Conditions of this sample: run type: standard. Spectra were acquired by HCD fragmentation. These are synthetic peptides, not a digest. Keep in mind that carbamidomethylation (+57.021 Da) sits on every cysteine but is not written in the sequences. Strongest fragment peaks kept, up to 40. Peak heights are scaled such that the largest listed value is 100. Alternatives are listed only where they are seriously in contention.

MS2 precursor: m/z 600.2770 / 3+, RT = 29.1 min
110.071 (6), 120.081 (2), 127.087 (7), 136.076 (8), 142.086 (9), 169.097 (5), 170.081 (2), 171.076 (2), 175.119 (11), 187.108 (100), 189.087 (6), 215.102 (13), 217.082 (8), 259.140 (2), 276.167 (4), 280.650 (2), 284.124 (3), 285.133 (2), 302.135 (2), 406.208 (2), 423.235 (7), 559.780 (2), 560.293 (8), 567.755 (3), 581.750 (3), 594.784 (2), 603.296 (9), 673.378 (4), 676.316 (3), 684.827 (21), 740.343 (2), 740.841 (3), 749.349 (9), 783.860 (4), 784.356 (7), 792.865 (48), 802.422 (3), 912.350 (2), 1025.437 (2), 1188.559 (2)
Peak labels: {"175.12": "y1", "276.17": "y2", "423.24": "y3", "560.29": "y4", "280.65": "y4²⁺", "673.38": "y5", "802.42": "y6", "559.78": "y8²⁺", "603.30": "y9²⁺", "684.83": "y10²⁺", "749.35": "y11²⁺", "792.87": "y12²⁺", "215.10": "b2", "302.14": "b3", "259.14": "y2-NH3", "406.21": "y3-NH3", "1188.56": "y9-NH3", "594.78": "y9-NH3²⁺", "676.32": "y10-NH3²⁺", "740.34": "y11-H2O²⁺", "740.84": "y11-NH3²⁺", "783.86": "y12-H2O²⁺", "784.36": "y12-NH3²⁺", "284.12": "b3-H2O", "187.11": "a2", "189.09": "int SE-CO", "217.08": "int SE", "285.13": "int HF", "110.07": "Imm-H", "120.08": "Imm-F", "136.08": "Imm-Y"}
Putative IDs:
* DVSEYSCRELHFTR (99%)
Modifications: only the fixed ones
Chemical formula: C76H115N23O26S
Measured neutral mass: 1797.809 Da
Order taken from the database: D1-V2, C7-R8